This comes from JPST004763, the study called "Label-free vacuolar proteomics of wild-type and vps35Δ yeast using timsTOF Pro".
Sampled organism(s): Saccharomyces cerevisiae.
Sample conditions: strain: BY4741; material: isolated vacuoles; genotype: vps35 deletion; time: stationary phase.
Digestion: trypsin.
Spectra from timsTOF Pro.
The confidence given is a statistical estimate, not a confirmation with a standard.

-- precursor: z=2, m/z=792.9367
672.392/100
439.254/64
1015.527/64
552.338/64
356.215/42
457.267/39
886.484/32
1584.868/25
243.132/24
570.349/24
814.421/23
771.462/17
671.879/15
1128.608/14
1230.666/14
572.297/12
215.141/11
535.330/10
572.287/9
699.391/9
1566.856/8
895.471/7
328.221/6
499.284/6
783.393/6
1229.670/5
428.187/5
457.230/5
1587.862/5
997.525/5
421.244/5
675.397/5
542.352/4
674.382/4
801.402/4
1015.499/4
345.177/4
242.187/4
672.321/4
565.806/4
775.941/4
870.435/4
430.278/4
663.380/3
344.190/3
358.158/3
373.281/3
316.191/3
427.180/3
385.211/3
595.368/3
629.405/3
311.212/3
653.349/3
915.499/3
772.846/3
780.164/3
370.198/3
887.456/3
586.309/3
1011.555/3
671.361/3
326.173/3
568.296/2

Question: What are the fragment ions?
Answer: a2 (215.141) | y2-H2O (242.187) | b2 (243.132) | a3 (328.221) | b3 (356.215) | IED internal (358.158) | y3 (373.281) | b4-H2O (439.254) | IEDV internal (457.230) | b4 (457.267) | a5 (542.352) | b5-H2O (552.338) | b5 (570.349) | y12(2+) (671.879) | y6 (672.392) | b6 (699.391) | y7 (771.462) | b7 (814.421) | y8 (886.484) | b8-H2O (895.471) | y9-H2O (997.525) | y9 (1015.527) | y10 (1128.608) | y11 (1229.670) | parent (1584.868)

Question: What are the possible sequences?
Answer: EIITIEDVPSDILK, very strong, 99%